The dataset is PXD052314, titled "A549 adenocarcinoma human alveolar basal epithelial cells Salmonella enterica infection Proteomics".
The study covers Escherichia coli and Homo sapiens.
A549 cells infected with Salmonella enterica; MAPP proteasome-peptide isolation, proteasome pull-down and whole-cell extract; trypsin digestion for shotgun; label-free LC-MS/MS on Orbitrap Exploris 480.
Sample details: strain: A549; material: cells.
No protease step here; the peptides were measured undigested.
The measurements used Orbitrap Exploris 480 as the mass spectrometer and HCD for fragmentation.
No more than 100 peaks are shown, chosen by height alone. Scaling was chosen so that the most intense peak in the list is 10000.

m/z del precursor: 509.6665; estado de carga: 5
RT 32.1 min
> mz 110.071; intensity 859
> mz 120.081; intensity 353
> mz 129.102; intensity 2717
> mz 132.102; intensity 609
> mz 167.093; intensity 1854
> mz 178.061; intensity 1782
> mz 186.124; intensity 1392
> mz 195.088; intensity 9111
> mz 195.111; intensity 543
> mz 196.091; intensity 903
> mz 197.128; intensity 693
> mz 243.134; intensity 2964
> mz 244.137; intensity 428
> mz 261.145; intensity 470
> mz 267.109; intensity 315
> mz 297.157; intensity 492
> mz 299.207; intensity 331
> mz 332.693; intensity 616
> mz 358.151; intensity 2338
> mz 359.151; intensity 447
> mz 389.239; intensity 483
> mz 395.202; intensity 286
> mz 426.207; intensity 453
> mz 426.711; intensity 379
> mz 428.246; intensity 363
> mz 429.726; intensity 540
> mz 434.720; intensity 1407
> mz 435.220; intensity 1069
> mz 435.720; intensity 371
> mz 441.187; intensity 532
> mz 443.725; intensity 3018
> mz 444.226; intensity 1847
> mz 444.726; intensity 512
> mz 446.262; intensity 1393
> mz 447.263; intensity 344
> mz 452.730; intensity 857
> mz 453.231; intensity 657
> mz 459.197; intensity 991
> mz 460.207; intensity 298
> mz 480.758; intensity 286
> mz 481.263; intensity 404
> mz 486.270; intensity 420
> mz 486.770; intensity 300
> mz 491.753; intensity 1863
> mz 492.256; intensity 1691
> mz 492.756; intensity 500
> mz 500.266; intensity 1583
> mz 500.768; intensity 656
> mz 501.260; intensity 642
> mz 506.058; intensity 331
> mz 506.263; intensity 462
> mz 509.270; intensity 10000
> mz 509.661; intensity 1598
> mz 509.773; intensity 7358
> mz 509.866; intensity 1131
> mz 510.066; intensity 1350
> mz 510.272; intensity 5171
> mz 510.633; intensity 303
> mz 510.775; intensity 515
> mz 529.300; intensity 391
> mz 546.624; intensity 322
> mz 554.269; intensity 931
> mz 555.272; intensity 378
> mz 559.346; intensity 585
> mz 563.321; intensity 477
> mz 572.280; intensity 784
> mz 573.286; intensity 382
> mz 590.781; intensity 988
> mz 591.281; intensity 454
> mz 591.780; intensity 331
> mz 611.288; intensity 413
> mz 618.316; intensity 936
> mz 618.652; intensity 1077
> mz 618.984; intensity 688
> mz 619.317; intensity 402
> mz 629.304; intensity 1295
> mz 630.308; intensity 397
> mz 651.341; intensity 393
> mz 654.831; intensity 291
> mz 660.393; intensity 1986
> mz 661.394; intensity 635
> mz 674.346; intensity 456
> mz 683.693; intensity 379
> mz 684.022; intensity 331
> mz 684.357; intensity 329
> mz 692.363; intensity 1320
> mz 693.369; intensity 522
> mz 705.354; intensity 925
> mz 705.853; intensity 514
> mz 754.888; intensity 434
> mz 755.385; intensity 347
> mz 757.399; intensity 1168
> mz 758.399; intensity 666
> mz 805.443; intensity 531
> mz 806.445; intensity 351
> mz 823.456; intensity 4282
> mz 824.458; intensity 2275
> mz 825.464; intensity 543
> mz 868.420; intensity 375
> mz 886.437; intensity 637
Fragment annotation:
- b6, 692.363
- y16+++ iso1, 618.652
- y10++, 590.781
- y16+++, 618.316
- y12++, 705.354
- imm H, 110.071
- y16+++ iso2, 618.984
- b6 iso1, 693.369
- y12++ iso1, 705.853
- b5++, 297.157
- precursor-NH3^5, 506.263
- y10++ iso1, 591.281
- y13++, 754.888
- y16+++ iso3, 619.317
- y17+++, 651.341
- y18+++, 683.693
- y7-H2O++, 428.246
- y13++ iso1, 755.385
- precursor-H2O^5, 506.058
- y18+++ iso1, 684.022
- y10++ iso2, 591.780
- y18+++ iso2, 684.357
- b2, 267.109
- y11++, 654.831
- b3, 395.202
Possible identities:
1) HEKTPVSEKVTKCCTESLVNRR (90%)
Modifications: none | Chemical formula: C105H182N34O35S2 | Mass error: +0.5 ppm | Bond coverage: 9 of 21 | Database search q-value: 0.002 | Precursor neutral mass: 2543.296 Da | Residues whose order the peaks leave open: H1-E2, S7-K9, C13-R22
Probably co-isolated: GHYTIGKEI (2+, m/z 509.27): y1 132.102, b2 195.088, y2 261.145, b3 358.151, y3 389.239, y4 446.262, b4 459.197, y5 559.346, b5 572.280, b6 629.304, y6 660.393, b7 757.399, y7 823.456, b8 886.437